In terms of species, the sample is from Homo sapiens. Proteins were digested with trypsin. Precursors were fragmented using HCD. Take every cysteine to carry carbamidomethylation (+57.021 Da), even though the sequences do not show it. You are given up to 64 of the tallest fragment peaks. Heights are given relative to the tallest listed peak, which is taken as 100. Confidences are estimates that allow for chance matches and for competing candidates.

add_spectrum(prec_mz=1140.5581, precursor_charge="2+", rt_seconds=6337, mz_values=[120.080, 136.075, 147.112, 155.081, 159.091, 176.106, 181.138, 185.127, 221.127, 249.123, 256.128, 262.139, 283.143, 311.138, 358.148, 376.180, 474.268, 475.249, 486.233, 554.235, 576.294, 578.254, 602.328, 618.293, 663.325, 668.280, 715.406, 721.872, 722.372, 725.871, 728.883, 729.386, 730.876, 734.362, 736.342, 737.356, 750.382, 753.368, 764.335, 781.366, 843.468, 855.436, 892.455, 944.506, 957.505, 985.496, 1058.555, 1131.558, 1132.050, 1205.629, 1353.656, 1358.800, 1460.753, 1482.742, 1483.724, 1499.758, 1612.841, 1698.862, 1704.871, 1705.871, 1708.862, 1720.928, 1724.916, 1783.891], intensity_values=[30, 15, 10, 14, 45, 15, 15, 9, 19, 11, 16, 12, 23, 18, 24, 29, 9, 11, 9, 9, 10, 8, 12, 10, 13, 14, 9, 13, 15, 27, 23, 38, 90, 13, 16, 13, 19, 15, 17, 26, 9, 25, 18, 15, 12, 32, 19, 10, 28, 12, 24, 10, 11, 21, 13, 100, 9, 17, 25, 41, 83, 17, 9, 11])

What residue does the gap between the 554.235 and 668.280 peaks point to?
gap=114.045; residue=asparagine (N); residue mass=114.043

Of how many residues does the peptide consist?
Number of residues: 20.

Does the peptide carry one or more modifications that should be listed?
None.

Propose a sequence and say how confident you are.
YFWGNLPGMNRPLASTVNDK (prob. 99%)

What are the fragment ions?
147.112	y(1) +K
262.139	y(2) +D
376.180	y(3) +N
475.249	y(4) +V
576.294	y(5) +T
663.325	y(6) +S
734.362	y(7) +A
944.506	y(9) +PL
1499.758	y(14)
750.382	y(14)(2+)
1612.841	y(15) +L
1783.891	y(17) +GN
892.455	y(17)(2+)
985.496	y(18)(2+) +W
311.138	b(2) +YF
554.235	b(4) +WG
668.280	b(5) +N
781.366	b(6) +L
1482.742	y(14)-NH3
1708.862	y(16)-H2O
855.436	y(16)-NH3(2+)
764.335	b(6)-NH3
283.143	a(2)
753.368	a(6)
1131.558	precursor-H2O(2+)
1132.050	precursor-NH3(2+)
155.081	PG internal
185.127	LA internal
358.148	WGN internal
120.080	F immonium
136.075	Y immonium
159.091	W immonium

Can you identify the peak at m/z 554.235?
m/z 554.235 is labelled b(4), which refers to the first 4 residues (YFWG), charge 1+.